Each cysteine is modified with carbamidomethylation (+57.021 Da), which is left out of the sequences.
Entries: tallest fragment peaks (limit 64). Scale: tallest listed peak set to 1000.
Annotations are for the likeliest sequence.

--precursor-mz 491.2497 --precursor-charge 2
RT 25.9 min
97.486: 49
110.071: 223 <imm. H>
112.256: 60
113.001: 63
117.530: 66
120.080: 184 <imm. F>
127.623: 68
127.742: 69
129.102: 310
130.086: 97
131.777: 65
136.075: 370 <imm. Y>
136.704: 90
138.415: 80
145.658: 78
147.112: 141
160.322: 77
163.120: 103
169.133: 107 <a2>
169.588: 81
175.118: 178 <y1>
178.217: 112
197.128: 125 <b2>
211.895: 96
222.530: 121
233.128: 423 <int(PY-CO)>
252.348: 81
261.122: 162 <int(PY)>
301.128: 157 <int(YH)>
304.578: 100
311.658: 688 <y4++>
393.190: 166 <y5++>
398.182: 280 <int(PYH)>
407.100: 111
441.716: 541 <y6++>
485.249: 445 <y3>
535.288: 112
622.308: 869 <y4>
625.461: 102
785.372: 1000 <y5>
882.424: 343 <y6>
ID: VPYHYFR (prob. 0.99)
Molecular formula: C49H64N12O10
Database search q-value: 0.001
Neutral mass: 980.485 Da
Order not fixed by the main ion series: Y5-F6

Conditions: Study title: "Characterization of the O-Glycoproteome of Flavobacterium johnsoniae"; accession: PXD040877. The biological material was derived from Flavobacterium johnsoniae UW101. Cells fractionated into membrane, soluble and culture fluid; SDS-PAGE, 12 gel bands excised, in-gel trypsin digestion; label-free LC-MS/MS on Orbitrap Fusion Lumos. Sample details: strain: UW101; extract: SDS-PAGE gel bands, trypsin digest. Cleavage enzyme: trypsin. Instrument of acquisition: Orbitrap Fusion Lumos.